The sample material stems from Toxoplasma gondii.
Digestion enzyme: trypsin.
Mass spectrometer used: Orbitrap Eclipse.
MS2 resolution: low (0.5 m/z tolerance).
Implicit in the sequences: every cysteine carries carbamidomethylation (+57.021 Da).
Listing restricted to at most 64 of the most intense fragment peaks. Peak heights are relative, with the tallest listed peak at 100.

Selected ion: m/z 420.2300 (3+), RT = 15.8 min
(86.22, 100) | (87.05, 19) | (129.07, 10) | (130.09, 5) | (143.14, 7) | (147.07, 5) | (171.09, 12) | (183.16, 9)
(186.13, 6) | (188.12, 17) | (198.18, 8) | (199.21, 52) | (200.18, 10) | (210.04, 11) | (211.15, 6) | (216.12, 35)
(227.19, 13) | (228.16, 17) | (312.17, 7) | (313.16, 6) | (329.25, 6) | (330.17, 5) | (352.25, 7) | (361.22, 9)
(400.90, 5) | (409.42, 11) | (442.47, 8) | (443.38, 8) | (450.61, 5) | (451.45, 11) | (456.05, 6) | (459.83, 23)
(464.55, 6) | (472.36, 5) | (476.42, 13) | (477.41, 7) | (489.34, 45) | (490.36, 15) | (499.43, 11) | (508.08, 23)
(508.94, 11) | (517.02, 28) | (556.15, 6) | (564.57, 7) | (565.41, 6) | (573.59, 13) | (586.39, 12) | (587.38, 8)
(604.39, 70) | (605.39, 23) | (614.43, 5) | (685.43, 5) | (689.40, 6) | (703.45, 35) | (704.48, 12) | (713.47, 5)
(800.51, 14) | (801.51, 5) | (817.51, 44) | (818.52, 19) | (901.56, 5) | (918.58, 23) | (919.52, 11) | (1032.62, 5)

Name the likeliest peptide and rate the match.
ILNTNVDGREK
Reliability: 99%

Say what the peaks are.
86.22: imm(L/I)
147.07: y1
199.21: a2
227.19: b2
352.25: y6(2+)
409.42: y7(2+)
442.47: b4
459.83: y8(2+)
472.36: y4-NH3
489.34: y4
490.36: y4 isotope
517.02: y9(2+)
573.59: y10(2+)
586.39: y5-H2O
604.39: y5
605.39: y5 isotope
685.43: y6-H2O
703.45: y6
704.48: y6 isotope
817.51: y7
818.52: y7 isotope
918.58: y8
919.52: y8 isotope
1032.62: y9

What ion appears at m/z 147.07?
m/z 147.07: y1, the last residue (K), charge 1+.